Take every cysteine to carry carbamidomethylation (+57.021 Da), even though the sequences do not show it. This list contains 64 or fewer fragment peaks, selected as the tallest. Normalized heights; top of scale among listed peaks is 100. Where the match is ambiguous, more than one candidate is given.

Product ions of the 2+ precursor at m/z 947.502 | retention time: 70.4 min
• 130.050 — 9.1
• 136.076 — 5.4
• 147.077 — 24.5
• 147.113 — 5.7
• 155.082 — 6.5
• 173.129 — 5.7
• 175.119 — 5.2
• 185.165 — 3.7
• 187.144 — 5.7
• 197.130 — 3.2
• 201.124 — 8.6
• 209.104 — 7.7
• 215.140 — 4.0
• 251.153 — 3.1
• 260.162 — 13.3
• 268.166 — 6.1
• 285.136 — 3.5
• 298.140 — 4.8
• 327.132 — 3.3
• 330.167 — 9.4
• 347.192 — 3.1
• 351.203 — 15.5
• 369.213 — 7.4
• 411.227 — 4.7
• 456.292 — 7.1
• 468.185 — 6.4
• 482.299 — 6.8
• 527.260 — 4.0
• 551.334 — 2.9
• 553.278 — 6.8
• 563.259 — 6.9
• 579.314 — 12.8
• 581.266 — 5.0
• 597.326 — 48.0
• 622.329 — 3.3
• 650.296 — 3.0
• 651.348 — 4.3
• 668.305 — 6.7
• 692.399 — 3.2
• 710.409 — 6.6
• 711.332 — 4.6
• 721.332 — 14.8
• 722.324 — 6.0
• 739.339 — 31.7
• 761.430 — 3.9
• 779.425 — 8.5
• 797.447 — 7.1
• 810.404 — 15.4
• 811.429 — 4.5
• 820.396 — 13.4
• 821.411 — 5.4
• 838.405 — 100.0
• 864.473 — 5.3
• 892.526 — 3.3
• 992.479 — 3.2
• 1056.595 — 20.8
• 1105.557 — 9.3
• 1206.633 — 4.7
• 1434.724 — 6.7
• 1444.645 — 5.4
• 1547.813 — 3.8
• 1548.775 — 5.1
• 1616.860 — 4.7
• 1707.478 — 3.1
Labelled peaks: 130.050 (y1-NH3), 147.077 (y1), 155.082 (internal-PG), 173.129 (internal-SI-CO), 187.144 (internal-LT-CO), 197.130 (internal-VP), 201.124 (internal-SI), 209.104 (b2), 215.140 (internal-LT), 260.162 (y2), 268.166 (internal-AVP), 330.167 (y3-NH3), 347.192 (y3), 369.213 (internal-PGLT), 468.185 (b5), 482.299 (internal-PGLTL), 553.278 (b12²⁺), 563.259 (b6-H2O), 581.266 (b6), 597.326 (internal-PGLTLD), 650.296 (b7-H2O), 651.348 (b14-H2O²⁺), 668.305 (b7), 721.332 (b8-H2O), 739.339 (b8), 820.396 (b9-H2O), 838.405 (b9), 992.479 (b11), 1056.595 (y10), 1105.557 (b12), 1206.633 (b13), 1434.724 (b15), 1547.813 (b16), 1616.860 (b17-H2O)
Hits:
* HADGSISAVPGLTLDISLQ	confident
PTMs: none | Monoisotopic mass: 1892.9844 Da | Cleavages seen: 13 of 18 | Residues whose order the peaks leave open: H1-A2, D3-S5, P10-G11, L14-D15

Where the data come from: Digestion: trypsin. Fragmented by HCD.